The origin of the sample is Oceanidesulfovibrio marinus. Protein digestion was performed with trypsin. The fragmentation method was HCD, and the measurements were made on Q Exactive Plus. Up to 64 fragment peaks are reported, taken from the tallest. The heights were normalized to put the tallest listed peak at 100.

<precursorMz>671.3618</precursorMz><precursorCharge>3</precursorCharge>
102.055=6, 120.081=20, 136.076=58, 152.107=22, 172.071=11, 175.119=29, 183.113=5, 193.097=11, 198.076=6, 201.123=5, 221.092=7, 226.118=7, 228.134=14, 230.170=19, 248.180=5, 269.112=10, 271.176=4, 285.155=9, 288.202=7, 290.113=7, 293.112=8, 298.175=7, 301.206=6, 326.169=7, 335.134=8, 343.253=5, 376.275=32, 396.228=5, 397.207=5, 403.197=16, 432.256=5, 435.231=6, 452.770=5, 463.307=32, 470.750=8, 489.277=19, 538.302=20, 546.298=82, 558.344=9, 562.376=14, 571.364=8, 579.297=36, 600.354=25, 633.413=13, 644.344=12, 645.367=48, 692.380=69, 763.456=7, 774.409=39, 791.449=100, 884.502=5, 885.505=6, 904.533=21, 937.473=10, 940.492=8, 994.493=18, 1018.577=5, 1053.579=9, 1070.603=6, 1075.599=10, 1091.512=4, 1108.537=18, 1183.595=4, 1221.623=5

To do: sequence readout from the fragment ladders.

The neutral mass of the precursor (m/z 671.3618, 3+) is 2011.064 Da.

Take water plus a proton (19.018) as the start and read the y series from the C-terminus:
y1 175.119: +156.101 = R
y2 288.202: +113.083 = L/I
y4 432.256: +144.054 = possibly G + S (order not shown)
y5 489.277: +57.021 = G
y6 546.298: +57.021 = G
y7 645.367: +99.069 = V
y8 774.409: +129.042 = E
y9 937.473: +163.064 = Y
y10 994.493: +57.020 = G
y11 1108.537: +114.044 = N
y12 1221.623: +113.086 = L/I
Going from the last y ion to the whole peptide (MH+): 790.45 = residues left unassigned

b series, read from the N-terminus, starting from a proton (1.007):
b1 301.206: +300.199 = A with the terminal +229.16
b3 579.297: +278.091 = possibly D + Y, or F + M, or M + M(+15.99) (order not shown)
b4 692.380: +113.083 = L/I
b5 791.449: +99.069 = V
b6 904.533: +113.084 = L/I
b7 1018.577: +114.044 = N
b8 1075.599: +57.022 = G

Partial sequence: (+229.16)-A{278.091}LVLNGYEVGG{144.054}LR. Read L as L or I.

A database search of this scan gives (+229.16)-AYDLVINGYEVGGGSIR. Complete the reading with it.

Gap 278.091 -> YD (278.090)
Gap 144.054 -> GS (144.053)
The peptide's calculated mass is 2011.058 Da.

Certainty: confident, 99%
Peak annotations: 102.055 -> E immonium | 136.076 -> Y immonium | 172.071 -> internal NG | 175.119 -> y1 | 183.113 -> internal SI-H2O | 193.097 -> internal GY-CO | 201.123 -> internal SI | 221.092 -> internal GY | 228.134 -> internal IN | 230.170 -> whole tag | 271.176 -> y2-NH3 | 285.155 -> internal ING | 288.202 -> y2 | 293.112 -> internal YE | 301.206 -> b1 | 335.134 -> internal NGY | 432.256 -> y4 | 489.277 -> y5 | 546.298 -> y6 | 579.297 -> b3 | 645.367 -> y7 | 692.380 -> b4 | 763.456 -> a5 | 774.409 -> y8 | 791.449 -> b5 | 904.533 -> b6 | 937.473 -> y9 | 994.493 -> y10 | 1018.577 -> b7 | 1075.599 -> b8 | 1091.512 -> y11-NH3 | 1108.537 -> y11 | 1221.623 -> y12